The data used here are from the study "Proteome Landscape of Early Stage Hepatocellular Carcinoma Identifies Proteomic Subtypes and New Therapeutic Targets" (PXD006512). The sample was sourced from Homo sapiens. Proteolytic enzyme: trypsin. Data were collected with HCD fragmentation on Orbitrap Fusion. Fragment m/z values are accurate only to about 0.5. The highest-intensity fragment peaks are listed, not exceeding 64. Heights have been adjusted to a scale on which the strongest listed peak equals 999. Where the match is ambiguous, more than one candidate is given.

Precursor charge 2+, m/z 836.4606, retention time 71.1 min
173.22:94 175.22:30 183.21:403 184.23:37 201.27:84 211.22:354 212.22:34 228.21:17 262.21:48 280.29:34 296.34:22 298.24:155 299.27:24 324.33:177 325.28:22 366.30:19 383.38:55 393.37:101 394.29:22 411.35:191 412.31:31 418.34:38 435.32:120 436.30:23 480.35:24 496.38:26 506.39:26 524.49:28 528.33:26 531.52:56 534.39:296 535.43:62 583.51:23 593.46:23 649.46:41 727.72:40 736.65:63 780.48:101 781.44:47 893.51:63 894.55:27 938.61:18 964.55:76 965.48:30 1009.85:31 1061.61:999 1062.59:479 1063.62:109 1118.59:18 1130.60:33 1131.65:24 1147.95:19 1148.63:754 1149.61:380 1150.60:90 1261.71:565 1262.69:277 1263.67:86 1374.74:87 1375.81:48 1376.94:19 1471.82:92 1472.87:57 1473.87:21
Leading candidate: SLPILSPALMDVPYR
Conf.: near certain
Modifications: none
Elemental formula: C77H126N18O21S
Precursor error: +0.0 ppm
Explained intensity: 82%
Backbone bonds with an ion: 12 of 14
From protein: Glycogen debranching enzyme (AGL, P35573)
Residues: 1055-1069
Organism: Homo sapiens
Neutral mass: 1670.907 Da
Termini: one end was not made by the enzyme
Residues the ladder does not order: S1-L2, P13-Y14
Peaks accounted for: 173.22 a2, 175.22 y1, 183.21 b2-18, 201.27 b2, 280.29 b3-18, 298.24 b3, 383.38 a4, 393.37 b4-18, 411.35 b4, 412.31 b4 isotope, 418.34 y3-17, 435.32 y3, 436.30 y3 isotope, 496.38 a5, 506.39 b5-18, 524.49 b5, 531.52 y9^2+, 534.39 y4, 535.43 y4 isotope, 583.51 a6, 593.46 b6-18, 649.46 y5, 736.65 y13^2+, 780.48 y6, 781.44 y6 isotope, 893.51 y7, 894.55 y7 isotope, 964.55 y8, 965.48 y8 isotope, 1061.61 y9, 1062.59 y9 isotope, 1130.60 y10-18, 1148.63 y10, 1149.61 y10 isotope, 1261.71 y11, 1262.69 y11 isotope, 1374.74 y12, 1375.81 y12 isotope, 1471.82 y13, 1472.87 y13 isotope